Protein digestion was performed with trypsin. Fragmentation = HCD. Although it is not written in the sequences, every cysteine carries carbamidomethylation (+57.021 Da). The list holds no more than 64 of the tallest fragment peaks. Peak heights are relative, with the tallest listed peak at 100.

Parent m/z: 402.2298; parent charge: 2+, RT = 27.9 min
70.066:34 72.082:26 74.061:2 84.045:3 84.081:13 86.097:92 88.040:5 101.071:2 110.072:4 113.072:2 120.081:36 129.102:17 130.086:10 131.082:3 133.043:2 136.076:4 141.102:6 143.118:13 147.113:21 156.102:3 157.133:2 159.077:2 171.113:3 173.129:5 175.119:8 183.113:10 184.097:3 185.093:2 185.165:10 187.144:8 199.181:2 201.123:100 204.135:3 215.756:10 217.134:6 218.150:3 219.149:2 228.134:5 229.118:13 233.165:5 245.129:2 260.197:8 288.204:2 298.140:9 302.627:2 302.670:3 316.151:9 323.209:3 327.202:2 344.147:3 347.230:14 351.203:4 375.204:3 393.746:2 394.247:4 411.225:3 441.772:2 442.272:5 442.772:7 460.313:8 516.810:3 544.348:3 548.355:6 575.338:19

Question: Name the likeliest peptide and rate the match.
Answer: DLDISIK
Confidence: 99%

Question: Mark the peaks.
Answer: 147.11: y1 +K; 260.20: y2 +I; 347.23: y3 +S; 460.31: y4 +I; 575.34: y5 +D; 229.12: b2 +DL; 344.15: b3 +D; 129.10: y1-H2O; 130.09: y1-NH3; 88.04: a1; 201.12: a2; 316.15: a3; 84.08: Imm-K-NH3; 86.10: Imm-L/I

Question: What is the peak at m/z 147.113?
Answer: mz=147.113; ion=y1; description=the last residue (K), charge 1+